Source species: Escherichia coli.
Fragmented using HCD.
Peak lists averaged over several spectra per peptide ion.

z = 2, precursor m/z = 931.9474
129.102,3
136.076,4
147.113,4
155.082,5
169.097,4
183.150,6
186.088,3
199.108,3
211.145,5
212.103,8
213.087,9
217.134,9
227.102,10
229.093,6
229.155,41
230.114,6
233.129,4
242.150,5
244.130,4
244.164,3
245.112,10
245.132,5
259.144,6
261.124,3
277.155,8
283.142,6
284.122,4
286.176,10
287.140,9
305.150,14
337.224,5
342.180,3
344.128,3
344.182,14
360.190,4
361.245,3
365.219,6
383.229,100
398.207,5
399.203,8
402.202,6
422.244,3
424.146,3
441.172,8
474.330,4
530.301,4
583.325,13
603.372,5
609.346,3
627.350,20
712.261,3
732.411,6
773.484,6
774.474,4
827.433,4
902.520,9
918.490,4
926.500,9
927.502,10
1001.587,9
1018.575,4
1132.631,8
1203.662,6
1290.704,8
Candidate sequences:
1. ANPD[+43.9898]MSAMVEGIELTLK [fairly high]
Matched intensity: 14%
Bonds covered: 12 of 16
Source protein: Protein GrpE (grpE, P09372)
Protein positions: 112-128
Peak identities:
y1 147.113
y3 361.245
y4 474.330
y5 603.372
y7 773.484
y8 902.520
y9 1001.587
y10 1132.631
y11 1203.662
y12 1290.704
b2 186.088
b3 283.142
y1-H2O 129.102
b4-H2O 424.146